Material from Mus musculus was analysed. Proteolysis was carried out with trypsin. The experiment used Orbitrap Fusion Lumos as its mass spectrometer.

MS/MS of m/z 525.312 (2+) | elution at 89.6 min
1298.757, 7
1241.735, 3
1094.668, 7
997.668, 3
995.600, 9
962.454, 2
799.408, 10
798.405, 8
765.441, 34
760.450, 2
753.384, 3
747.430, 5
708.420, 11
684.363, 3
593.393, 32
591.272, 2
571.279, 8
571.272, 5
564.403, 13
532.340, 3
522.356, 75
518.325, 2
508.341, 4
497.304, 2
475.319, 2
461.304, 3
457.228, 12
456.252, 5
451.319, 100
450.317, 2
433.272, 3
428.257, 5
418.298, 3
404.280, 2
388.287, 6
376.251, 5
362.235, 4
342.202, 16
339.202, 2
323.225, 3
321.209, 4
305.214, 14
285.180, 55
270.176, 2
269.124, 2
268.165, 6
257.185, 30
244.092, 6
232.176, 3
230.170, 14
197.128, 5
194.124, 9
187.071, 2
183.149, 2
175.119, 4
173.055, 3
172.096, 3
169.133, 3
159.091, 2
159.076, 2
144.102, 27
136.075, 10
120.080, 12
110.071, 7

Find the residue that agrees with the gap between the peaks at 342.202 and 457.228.
The interval measures 115.026 and matches aspartate (D), residue mass 115.027.

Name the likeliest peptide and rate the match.
LDLDAAK(tmtpro)
Reliability: 0.90

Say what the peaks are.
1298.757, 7 n/a
1241.735, 3 n/a
1094.668, 7 n/a
997.668, 3 n/a
995.600, 9 n/a
962.454, 2 n/a
799.408, 10 n/a
798.405, 8 n/a
765.441, 34 n/a
760.450, 2 n/a
753.384, 3 n/a
747.430, 5 n/a
708.420, 11 y4
684.363, 3 n/a
593.393, 32 y3
591.272, 2 n/a
571.279, 8 n/a
571.272, 5 n/a
564.403, 13 n/a
532.340, 3 n/a
522.356, 75 y2
518.325, 2 n/a
508.341, 4 n/a
497.304, 2 n/a
475.319, 2 n/a
461.304, 3 n/a
457.228, 12 b4
456.252, 5 n/a
451.319, 100 y1
450.317, 2 n/a
433.272, 3 n/a
428.257, 5 n/a
418.298, 3 n/a
404.280, 2 n/a
388.287, 6 n/a
376.251, 5 n/a
362.235, 4 n/a
342.202, 16 b3
339.202, 2 n/a
323.225, 3 n/a
321.209, 4 n/a
305.214, 14 cleaved tag
285.180, 55 n/a
270.176, 2 n/a
269.124, 2 n/a
268.165, 6 n/a
257.185, 30 n/a
244.092, 6 n/a
232.176, 3 n/a
230.170, 14 n/a
197.128, 5 n/a
194.124, 9 n/a
187.071, 2 n/a
183.149, 2 n/a
175.119, 4 n/a
173.055, 3 n/a
172.096, 3 n/a
169.133, 3 n/a
159.091, 2 n/a
159.076, 2 n/a
144.102, 27 n/a
136.075, 10 n/a
120.080, 12 n/a
110.071, 7 n/a